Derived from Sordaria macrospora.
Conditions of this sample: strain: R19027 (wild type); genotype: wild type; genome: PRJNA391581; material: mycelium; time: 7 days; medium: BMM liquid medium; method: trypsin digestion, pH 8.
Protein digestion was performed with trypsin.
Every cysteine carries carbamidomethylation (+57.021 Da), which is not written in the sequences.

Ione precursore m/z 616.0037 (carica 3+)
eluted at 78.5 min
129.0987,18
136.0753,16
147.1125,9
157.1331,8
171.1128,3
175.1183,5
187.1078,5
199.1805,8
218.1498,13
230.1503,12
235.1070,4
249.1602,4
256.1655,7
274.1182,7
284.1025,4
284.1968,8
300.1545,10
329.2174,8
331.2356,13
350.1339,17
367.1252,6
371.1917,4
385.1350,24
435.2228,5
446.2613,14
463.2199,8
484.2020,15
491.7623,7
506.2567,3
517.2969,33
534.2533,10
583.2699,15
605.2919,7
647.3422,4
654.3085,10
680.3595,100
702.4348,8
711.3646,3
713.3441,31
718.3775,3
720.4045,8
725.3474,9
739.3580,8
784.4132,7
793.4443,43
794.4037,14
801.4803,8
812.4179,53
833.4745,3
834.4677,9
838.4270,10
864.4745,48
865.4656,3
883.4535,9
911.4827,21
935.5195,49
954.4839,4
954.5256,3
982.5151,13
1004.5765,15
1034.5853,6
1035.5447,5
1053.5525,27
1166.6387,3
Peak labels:
147.1125,y1
218.1498,y2
331.2356,y3
446.2613,y4
517.2969,y5
680.3595,y6
793.4443,y7
864.4745,y8
935.5195,y9
1034.5853,y10
230.1503,b2
329.2174,b3
713.3441,b7
812.4179,b8
911.4827,b9
982.5151,b10
491.7623,b10²⁺
1053.5525,b11
1166.6387,b12
794.4037,b8-H2O
1035.5447,b11-H2O
784.4132,a8
954.5256,a10
171.1128,VA internal
235.1070,YA internal
256.1655,AAI internal
300.1545,ADL internal
350.1339,YAD internal
371.1917,GDVV internal
385.1350,PN[Deamidated]GD internal
463.2199,IYAD internal
484.2020,PN[Deamidated]GDV internal
583.2699,PN[Deamidated]GDVV internal
136.0753,Y immonium
Proposed peptide: TKVPN[Deamidated]GDVVAAIYADLAK
Estimated confidence: very likely
Elemental formula: C83H136N20O27; Calculated mass: 1844.9884 Da; Precursor mass error: +0.5 ppm; Bond coverage: 13 of 17; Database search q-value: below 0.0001; Protein match: Phenylalanine--tRNA ligase, mitochondrial (SMACR_06211, A0A8S8ZTT1); Location: 233-250; Taxon: Sordaria macrospora; Precursor neutral mass: 1844.989 Da